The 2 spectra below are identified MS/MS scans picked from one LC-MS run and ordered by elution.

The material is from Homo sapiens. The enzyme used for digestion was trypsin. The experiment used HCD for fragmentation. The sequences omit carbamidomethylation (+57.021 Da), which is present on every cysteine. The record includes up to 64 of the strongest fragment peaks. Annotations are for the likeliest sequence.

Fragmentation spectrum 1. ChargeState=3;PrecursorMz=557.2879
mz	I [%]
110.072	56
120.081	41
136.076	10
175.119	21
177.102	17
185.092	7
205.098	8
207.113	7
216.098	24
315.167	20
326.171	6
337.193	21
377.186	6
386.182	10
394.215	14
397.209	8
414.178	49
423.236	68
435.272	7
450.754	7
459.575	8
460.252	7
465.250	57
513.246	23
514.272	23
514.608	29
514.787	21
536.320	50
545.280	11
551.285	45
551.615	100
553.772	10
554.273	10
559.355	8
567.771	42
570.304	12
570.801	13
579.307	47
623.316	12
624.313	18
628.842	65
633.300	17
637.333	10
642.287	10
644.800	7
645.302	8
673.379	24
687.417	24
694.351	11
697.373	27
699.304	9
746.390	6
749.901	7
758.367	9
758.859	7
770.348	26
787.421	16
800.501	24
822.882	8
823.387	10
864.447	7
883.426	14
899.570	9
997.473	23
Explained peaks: y1 175.119 | y3 423.236 | y4 536.320 | y5 673.379 | y5^2 337.193 | y6 787.421 | y6^2 394.215 | y7^2 450.754 | y9^2 514.787 | y10^2 579.307 | y11^2 628.842 | y12^2 697.373 | y12^3 465.250 | y13^3 514.272 | b3 414.178 | b4 513.246 | b5 642.287 | b6 699.304 | b7 770.348 | b8 883.426 | b9 997.473 | b10^2 567.771 | b11^2 624.313 | y10-H2O^2 570.304 | a3 386.182 | prec-H2O^3 551.285 | prec-NH3^3 551.615 | H immonium 110.072 | F immonium 120.081 | y13^3 13C 514.608 | y10-H2O^2 13C 570.801
Candidate sequences:
  [+42.0106]-SFHVEGALNHIFTR, probability 0.99
Protein: Ferredoxin-fold anticodon-binding domain-containing protein 1 (FDXACB1, Q9BRP7) | Location: 183-196

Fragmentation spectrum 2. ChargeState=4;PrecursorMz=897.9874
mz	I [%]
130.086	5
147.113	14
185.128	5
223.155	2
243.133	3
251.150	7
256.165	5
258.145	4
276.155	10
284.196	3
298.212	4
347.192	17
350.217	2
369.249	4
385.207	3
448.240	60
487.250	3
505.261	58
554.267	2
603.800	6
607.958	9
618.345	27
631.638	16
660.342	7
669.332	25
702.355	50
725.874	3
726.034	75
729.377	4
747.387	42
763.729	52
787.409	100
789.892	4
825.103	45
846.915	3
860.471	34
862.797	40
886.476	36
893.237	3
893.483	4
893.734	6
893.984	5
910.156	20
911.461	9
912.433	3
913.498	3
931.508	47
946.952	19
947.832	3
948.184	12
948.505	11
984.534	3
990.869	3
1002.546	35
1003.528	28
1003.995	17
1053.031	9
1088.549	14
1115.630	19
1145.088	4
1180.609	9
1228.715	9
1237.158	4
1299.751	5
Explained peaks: y1 147.113 | y2 276.155 | y3 347.192 | y4 448.240 | y5 505.261 | y6 618.345 | y7 747.387 | y8 860.471 | y9 931.508 | y10 1002.546 | y11 1115.630 | y12 1228.715 | y13 1299.751 | b2 251.150 | b3 350.217 | b10^2 554.267 | b11^2 603.800 | b12^2 660.342 | b14^2 789.892 | b15^2 846.915 | b16^3 607.958 | b17^2 946.952 | b17^3 631.638 | b18^3 669.332 | b19^2 1053.031 | b19^3 702.355 | b20^2 1088.549 | b20^3 726.034 | b21^2 1145.088 | b21^3 763.729 | b22^2 1180.609 | b22^3 787.409 | b23^2 1237.158 | b23^3 825.103 | b24^3 862.797 | b25^3 886.476 | b26^3 910.156 | b28^3 990.869 | y1-NH3 130.086 | y2-H2O 258.145 | y5-H2O 487.250 | y7-H2O 729.377 | y9-H2O 913.498 | y10-H2O 984.534 | a2 223.155 | prec-H2O^4 893.237 | prec-NH3^4 893.483 | internal-AL 185.128 | internal-LE 243.133 | internal-ALA 256.165 | internal-ALV 284.196 | internal-LAL 298.212 | internal-ALAL 369.249 | internal-AALE 385.207 | prec-NH3^4 13C 893.734 | prec-NH3^4 13C2 893.984
Candidate sequences:
  HLVTMATSEHVIMQNEALVALALIAALELGTAEK selected as M+1, probability 0.90
Protein: Rap1 GTPase-GDP dissociation stimulator 1 (RAP1GDS1, P52306) | Location: 494-527